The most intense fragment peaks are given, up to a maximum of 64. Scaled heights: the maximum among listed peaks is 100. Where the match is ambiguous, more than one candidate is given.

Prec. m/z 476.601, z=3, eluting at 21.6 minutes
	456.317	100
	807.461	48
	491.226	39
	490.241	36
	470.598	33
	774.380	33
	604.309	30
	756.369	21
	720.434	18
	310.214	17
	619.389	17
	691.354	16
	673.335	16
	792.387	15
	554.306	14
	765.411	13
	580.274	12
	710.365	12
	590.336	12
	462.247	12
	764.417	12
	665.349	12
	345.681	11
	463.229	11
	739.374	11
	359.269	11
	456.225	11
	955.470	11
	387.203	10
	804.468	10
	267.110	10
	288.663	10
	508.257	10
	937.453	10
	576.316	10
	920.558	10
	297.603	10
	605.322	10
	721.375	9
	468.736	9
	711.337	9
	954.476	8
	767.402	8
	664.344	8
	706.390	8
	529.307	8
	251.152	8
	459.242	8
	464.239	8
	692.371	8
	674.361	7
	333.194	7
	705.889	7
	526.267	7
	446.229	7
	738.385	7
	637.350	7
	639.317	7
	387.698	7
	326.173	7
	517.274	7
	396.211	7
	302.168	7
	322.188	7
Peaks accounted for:
y3 359.269
y4 456.317
y5 619.389
y6 720.434
y7 807.461
y8 920.558
y9++ 529.307
b4 508.257
b4-H2O 490.241
b4-NH3 491.226
b5-NH3 604.309
b5-H2O++ 302.168
b6-NH3 691.354
b6-H2O++ 345.681
b7-NH3 792.387
b7-H2O++ 396.211
b8-H2O 954.476
b8-NH3 955.470
b9-H2O++ 526.267
precursor-H2O+++ 470.598
HI internal 251.152
EH internal 267.110
PLV internal 310.214
Candidates: {"QLEHISTYPLVK": "99%"}
Molecular formula: C66H106N16O19 | Matched intensity: 53% | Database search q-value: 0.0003 | Protein match: carbonic anhydrase (cynT, Q1D328) | Species: Myxococcus xanthus | Peptide ends: one end was not made by the enzyme

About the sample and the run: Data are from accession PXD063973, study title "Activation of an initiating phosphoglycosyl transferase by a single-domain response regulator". Sample source (organism): Myxococcus xanthus DK 1622. The digesting enzyme was trypsin. Fragmentation by HCD; spectra measured on Orbitrap Exploris 480.